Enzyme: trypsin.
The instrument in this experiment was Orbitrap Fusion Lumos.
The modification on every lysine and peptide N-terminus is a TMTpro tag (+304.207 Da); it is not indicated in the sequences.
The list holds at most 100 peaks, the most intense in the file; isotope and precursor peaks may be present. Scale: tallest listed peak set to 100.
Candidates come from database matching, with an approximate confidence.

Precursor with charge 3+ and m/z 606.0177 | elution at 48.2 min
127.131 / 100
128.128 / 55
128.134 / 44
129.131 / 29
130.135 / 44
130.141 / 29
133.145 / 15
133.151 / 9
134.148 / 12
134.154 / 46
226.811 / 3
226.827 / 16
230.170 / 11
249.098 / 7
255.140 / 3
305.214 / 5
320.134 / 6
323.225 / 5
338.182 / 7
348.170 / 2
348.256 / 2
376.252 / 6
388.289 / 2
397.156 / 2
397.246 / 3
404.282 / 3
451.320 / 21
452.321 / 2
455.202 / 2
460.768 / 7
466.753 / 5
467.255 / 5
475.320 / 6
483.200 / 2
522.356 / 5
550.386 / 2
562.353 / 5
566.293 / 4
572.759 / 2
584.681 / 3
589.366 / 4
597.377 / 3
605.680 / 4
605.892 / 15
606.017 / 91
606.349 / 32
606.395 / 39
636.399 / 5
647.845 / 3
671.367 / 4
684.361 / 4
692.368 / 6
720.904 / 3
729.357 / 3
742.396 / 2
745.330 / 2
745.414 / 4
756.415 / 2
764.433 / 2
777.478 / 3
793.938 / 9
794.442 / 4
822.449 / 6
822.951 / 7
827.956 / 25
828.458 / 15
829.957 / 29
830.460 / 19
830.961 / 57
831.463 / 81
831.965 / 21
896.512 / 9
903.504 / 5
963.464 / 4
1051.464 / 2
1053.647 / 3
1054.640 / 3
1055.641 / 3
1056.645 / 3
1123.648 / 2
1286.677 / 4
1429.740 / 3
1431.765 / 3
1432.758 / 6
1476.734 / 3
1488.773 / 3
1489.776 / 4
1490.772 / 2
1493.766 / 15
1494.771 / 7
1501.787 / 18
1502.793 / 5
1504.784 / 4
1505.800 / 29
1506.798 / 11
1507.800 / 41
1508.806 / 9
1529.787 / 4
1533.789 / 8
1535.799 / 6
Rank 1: AVSMARPYNAK
P(correct): 90%
Competing matches: none in contention
Mods: only the fixed ones; Theoretical neutral mass: 1815.0322 Da; Precursor error: -0.5 ppm; Backbone bonds with an ion: 9 of 10; Measured neutral mass: 1815.031 Da
Annotation: 451.320 y(1) +K, 522.356 y(2) +A, 636.399 y(3) +N, 896.512 y(5) +PY, 1123.648 y(7) +AR, 671.367 y(9)(2+) +SM, 720.904 y(10)(2+) +V, 376.252 b(1) +A, 475.320 b(2) +V, 562.353 b(3) +S, 764.433 b(5) +MA, 460.768 b(6)(2+) +R, 647.845 b(9)(2+) +PYN, 903.504 b(6)-NH3, 348.256 a(1), 606.017 parent(3+), 305.214 whole tag, 127.131 reporter, 128.128 reporter, 128.134 reporter, 129.131 reporter, 130.135 reporter, 130.141 reporter, 133.145 reporter, 133.151 reporter, 134.148 reporter, 134.154 reporter, 452.321 y(1) isotope, 606.349 parent(3+) isotope